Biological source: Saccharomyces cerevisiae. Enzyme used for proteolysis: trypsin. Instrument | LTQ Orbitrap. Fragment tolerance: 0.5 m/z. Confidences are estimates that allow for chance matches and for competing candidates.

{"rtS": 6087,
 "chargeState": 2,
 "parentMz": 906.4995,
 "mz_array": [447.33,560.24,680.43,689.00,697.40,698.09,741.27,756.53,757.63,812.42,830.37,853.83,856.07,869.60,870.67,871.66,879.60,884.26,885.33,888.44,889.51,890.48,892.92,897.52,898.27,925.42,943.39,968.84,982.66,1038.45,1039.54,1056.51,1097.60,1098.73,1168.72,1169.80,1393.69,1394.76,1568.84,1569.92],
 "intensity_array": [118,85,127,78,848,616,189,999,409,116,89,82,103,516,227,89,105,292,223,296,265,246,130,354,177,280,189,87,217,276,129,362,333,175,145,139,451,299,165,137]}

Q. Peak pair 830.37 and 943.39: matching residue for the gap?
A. For a gap of 113.02, the match is leucine or isoleucine (L/I), with residue mass 113.08.

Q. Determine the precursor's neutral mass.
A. 1810.984 Da, found by subtracting 1.00728 from the m/z and multiplying the difference by 2.

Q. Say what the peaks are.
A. y4 447.33, y5 +I 560.24, y7 +PV 756.53, y8 +L 869.60, y9 +I 982.66, y10 +D 1097.60, y11 +A 1168.72, y13 +PQ 1393.69, y14^2+ +S 741.27, b8 830.37, b9 +I 943.39, b10 +L 1056.51, b8-18 812.42, b9-18 925.42, b10-18 1038.45, y13^2+ or b7-18 697.40, prec-18^2+ 897.52, y7 iso1 757.63, y8 iso1 870.67, y10 iso1 1098.73, y13 iso1 1394.76

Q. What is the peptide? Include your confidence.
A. {"ISMSPQADILPVINSVK": "99%"}

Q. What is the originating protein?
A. Protein HIR2 (HIR2, P32480), residues 218 to 234.